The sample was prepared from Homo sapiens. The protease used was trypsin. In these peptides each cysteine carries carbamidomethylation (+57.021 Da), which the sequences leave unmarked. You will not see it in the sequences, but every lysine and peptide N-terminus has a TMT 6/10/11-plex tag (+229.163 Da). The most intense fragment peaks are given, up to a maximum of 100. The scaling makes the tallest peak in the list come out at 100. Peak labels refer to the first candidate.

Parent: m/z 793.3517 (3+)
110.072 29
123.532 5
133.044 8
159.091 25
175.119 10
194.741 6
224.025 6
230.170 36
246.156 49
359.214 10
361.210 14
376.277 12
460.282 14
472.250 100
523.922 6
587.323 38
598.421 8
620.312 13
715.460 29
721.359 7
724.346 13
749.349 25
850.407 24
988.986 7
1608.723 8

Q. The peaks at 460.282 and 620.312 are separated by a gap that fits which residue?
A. Spacing 160.030 -> cysteine (C) with carbamidomethylation, residue mass 160.031.

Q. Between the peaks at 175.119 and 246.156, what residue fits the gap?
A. For a gap of 71.037, the match is alanine (A), with residue mass 71.037.

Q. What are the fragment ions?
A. 175.12 (y1) | 246.16 (y2) | 472.25 (y4) | 724.35 (y6) | 361.21 (b1) | 460.28 (b2) | 620.31 (b3) | 749.35 (b4) | 850.41 (b5) | 721.36 (a4) | 110.07 (imm(H)) | 133.04 (imm(C(cam))) | 159.09 (imm(W)) | 230.17 (cleaved tag)

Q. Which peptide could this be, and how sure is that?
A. MVCETLTECWDHDPEAR (confident, 99%)

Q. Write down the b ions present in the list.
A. b1, b2, b3, b4 and b5.

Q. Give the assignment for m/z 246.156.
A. m/z 246.156 is identified as y2, representing the last 2 residues (AR), charge 1+.

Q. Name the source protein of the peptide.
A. TGF-beta receptor type-2 (TGFBR2, P37173), residues 512 to 528.